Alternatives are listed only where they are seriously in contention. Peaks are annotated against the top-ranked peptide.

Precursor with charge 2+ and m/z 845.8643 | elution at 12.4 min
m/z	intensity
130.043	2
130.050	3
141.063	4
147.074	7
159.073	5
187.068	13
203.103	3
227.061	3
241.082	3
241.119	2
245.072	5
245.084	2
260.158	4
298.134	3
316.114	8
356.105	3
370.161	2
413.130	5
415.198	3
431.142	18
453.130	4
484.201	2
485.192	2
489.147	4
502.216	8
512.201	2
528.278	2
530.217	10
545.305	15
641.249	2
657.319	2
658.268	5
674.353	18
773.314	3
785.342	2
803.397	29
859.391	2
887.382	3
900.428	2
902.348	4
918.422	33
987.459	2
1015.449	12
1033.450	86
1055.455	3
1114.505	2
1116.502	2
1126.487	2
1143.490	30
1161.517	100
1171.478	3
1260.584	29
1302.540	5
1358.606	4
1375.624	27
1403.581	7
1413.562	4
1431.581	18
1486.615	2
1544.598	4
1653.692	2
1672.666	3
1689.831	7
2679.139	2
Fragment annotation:
130.050	y1-NH3
147.074	y1
159.073	a2
187.068	b2
260.158	y2
316.114	b3
413.130	b4-H2O
415.198	int EER
431.142	b4
489.147	int DDEE
502.216	a5
512.201	b5-H2O
528.278	y4-NH3
530.217	b5
545.305	y4
641.249	b6-NH3
657.319	y5-NH3
658.268	b6
674.353	y5
773.314	b7
803.397	y6
900.428	y7-H2O
918.422	y7
1015.449	y8-H2O
1033.450	y8
1143.490	y9-H2O
1161.517	y9
1260.584	y10
1302.540	b11
1358.606	y11-NH3
1375.624	y11
1403.581	a12
1413.562	b12-H2O
1431.581	b12
1486.615	y12-H2O
1544.598	b13
Proposed sequence: GEEDVQDDEERELQ
Probability correct: 0.90
PTMs: none
Chemical formula: C66H103N19O33
Monoisotopic mass: 1689.6966 Da
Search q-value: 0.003
Protein: Protein GOLM2 (GOLM2, Q6P4E1)
Stretches of unproven order: G1-E2

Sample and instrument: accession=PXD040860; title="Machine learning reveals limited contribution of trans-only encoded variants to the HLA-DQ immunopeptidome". The sample under study is from Homo sapiens. Recorded for this sample: run type: fraction series; strain: IHW09093; material: HLA-homozygous B lymphoblastoid cells; medium: RPMI with 15% fetal bovine serum and sodium pyruvate; extract: HLA-DQ-bound peptides (SPVL3 antibody affinity eluate); fraction: RP-HPLC fraction 17. Prep note: protease digestion skipped. For these measurements the instrument was TripleTOF 5600.